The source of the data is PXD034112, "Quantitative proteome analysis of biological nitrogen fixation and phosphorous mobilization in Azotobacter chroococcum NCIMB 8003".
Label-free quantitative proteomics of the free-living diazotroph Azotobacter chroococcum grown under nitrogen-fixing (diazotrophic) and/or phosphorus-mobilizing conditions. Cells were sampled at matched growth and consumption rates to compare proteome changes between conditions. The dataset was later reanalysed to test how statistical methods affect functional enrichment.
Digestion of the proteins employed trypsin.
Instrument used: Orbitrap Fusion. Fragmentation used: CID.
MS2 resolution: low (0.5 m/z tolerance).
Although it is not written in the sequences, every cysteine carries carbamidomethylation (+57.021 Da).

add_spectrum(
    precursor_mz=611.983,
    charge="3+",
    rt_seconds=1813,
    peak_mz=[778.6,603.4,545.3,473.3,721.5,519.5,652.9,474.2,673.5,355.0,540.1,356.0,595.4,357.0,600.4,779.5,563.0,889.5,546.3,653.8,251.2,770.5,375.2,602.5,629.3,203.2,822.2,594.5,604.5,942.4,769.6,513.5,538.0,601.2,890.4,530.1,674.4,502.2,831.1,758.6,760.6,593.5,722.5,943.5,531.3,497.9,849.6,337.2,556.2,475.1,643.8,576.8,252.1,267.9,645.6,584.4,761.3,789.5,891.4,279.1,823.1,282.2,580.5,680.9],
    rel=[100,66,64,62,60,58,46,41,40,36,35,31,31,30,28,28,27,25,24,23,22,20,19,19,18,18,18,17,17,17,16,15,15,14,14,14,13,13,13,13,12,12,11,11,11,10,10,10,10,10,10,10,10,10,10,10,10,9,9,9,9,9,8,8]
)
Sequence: FMNHVMESGKKAVAER
Posterior probability: 0.99
Formula: C78H128N24O23S2 | Calculated monoisotopic mass: 1832.9026 Da | Cleavages seen: 10 of 15 | Residues the ladder does not order: F1-M2, S8-K10, A14-R16
What each peak is: {"y3": 375.2, "y5": 545.3, "y6": 673.5, "y9++": 473.3, "y10++": 538.0, "y11++": 603.4, "y12++": 652.9, "y13++": 721.5, "y14++": 778.6, "y14+++": 519.5, "b2": 279.1, "b5": 629.3, "b11++": 645.6, "b12++": 680.9, "a2": 251.2, "y5 isotope": 546.3, "y6 isotope": 674.4}